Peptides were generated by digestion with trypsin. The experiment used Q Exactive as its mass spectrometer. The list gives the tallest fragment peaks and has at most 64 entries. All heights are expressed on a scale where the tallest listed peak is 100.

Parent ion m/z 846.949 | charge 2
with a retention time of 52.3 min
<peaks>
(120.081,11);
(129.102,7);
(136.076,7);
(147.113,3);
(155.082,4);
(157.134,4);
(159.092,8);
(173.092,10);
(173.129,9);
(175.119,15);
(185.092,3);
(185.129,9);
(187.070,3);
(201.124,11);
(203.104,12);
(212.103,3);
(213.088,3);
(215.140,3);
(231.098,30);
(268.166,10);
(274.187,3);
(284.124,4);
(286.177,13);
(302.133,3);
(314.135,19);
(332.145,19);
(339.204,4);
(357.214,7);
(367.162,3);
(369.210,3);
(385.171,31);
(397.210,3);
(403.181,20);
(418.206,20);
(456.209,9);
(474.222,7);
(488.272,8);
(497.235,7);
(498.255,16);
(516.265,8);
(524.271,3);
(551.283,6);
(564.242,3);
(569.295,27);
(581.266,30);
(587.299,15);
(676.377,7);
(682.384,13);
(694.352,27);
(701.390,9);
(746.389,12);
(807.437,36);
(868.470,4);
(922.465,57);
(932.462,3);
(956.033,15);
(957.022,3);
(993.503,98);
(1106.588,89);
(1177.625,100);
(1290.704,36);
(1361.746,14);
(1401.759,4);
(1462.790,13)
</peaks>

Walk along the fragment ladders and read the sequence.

Precursor m/z 846.949 at 2+ works out to 1691.883 Da neutral mass.

We read the y series from the C-terminus, starting from water plus a proton (19.018):
y1 175.119: +156.101 = R
y? 418.206: +243.087 = tentatively D + Q, or E + N, or G + W, order unknown
y? 581.266: +163.060 = Y
y? 694.352: +113.086 = L/I
y? 807.437: +113.085 = L/I
y? 922.465: +115.028 = D
y? 993.503: +71.038 = A
y? 1106.588: +113.085 = L/I
y? 1177.625: +71.037 = A
y? 1290.704: +113.079 = L/I
y? 1361.746: +71.042 = A
y? 1462.790: +101.044 = T
Delta (MH+ - last y): 230.10 = tentatively E + T, or M + V, order unknown

For the b series, read from the N-terminus and start from a proton (1.007):
b2 231.098: +230.091 = tentatively E + T, or M + V, order unknown
b3 332.145: +101.047 = T
b4 403.181: +71.036 = A
b5 516.265: +113.084 = L/I
b6 587.299: +71.034 = A

The steps fix [gap 230.091]TALALADLLY[gap 243.087]R, where a mass stands for residues that they leave open. Any L could be I.

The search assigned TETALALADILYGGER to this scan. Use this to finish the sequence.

TE weighs 230.090, for the gap of 230.091.
GGE weighs 243.086, for the gap of 243.087.
Peptide mass: 1691.873 Da (calculated).

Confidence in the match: 0.99
Assignments: 136.076 is Imm-Y; 155.082 is int TA-18; 157.134 is int AL-28; 173.092 is int TA; 175.119 is y1; 185.129 is int AL; 187.070 is int AD; 203.104 is a2; 213.088 is b2-18; 231.098 is b2; 268.166 is int TAL-18; 284.124 is int ETA-18; 286.177 is int TAL; 302.133 is int ETA; 314.135 is b3-18; 332.145 is b3; 357.214 is int TALA; 385.171 is b4-18; 403.181 is b4; 418.206 is y4; 488.272 is a5; 498.255 is b5-18; 516.265 is b5; 564.242 is y5-17; 569.295 is b6-18; 581.266 is y5; 587.299 is b6; 682.384 is b7-18; 694.352 is y6; 807.437 is y7; 922.465 is y8; 993.503 is y9; 1106.588 is y10; 1177.625 is y11; 1290.704 is y12; 1361.746 is y13; 1462.790 is y14